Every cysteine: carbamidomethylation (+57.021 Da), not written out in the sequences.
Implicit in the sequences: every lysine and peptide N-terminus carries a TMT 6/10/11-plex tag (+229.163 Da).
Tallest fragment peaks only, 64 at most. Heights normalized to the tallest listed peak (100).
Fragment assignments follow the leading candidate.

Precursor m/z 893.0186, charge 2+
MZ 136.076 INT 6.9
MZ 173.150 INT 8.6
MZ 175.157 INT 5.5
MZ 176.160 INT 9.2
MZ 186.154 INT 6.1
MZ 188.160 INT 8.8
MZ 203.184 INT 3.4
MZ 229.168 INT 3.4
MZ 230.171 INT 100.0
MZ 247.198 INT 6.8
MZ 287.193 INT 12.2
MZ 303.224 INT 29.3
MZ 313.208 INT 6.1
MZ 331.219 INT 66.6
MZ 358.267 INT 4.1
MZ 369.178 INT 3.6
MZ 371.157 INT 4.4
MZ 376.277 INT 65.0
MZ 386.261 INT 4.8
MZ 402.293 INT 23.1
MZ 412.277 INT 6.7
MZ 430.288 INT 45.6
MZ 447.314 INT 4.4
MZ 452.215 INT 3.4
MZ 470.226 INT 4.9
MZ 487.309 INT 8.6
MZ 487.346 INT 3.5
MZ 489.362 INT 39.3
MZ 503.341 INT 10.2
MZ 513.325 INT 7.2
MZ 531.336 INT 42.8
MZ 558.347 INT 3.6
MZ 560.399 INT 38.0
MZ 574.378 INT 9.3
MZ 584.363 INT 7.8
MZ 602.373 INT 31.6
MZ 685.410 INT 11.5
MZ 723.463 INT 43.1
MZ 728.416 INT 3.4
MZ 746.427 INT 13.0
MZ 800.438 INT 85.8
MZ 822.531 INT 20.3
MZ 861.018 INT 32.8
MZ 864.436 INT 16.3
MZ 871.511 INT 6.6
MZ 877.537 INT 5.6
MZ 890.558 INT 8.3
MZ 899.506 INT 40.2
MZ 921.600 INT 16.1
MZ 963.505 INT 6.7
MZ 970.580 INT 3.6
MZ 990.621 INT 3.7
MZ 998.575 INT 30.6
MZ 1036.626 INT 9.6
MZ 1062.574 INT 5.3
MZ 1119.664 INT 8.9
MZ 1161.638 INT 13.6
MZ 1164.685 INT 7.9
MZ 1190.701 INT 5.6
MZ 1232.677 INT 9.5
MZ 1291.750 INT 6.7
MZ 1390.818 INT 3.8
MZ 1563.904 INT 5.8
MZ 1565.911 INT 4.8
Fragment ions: [(136.076, "Y immonium"), (230.171, "tag ion"), (303.224, "a_1"), (331.219, "b_1"), (358.267, "y_1-H2O"), (376.277, "y_1"), (402.293, "a_2"), (412.277, "b_2-H2O"), (430.288, "b_2"), (489.362, "y_2"), (503.341, "a_3"), (513.325, "b_3-H2O"), (531.336, "b_3"), (560.399, "y_3"), (574.378, "a_4"), (584.363, "b_4-H2O"), (602.373, "b_4"), (685.410, "b_5-CH4SO"), (723.463, "y_4"), (800.438, "b_6-CH4SO"), (822.531, "y_5"), (861.018, "precursor-CH4SO^2"), (864.436, "b_6"), (899.506, "b_7-CH4SO"), (921.600, "y_6"), (963.505, "b_7"), (998.575, "b_8-CH4SO"), (1036.626, "y_7"), (1062.574, "b_8"), (1119.664, "y_8-CH4SO"), (1161.638, "b_9-CH4SO"), (1190.701, "y_9-CH4SO"), (1232.677, "b_10-CH4SO"), (1291.750, "y_10-CH4SO"), (1390.818, "y_11-CH4SO")]
Proposed peptide: TVTAM(ox)DVVYALK (99%)
Theoretical neutral mass: 1784.0160 Da; Precursor error: +3.7 ppm; Share of listed intensity explained: 84%; Cleavages seen: 11 of 11; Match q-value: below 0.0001; Observed mass: 1784.023 Da; Stretches of unproven order: none

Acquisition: The specimen is from Mus musculus. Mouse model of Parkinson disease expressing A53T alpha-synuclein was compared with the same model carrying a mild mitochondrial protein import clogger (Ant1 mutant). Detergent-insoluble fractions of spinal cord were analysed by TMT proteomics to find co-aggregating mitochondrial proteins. The sample: material: spinal cord, Triton X-100 insoluble fraction; extract: 0.5% Triton X-100 insoluble fraction. The digesting enzyme was trypsin. Analysis was carried out on Orbitrap Fusion Lumos.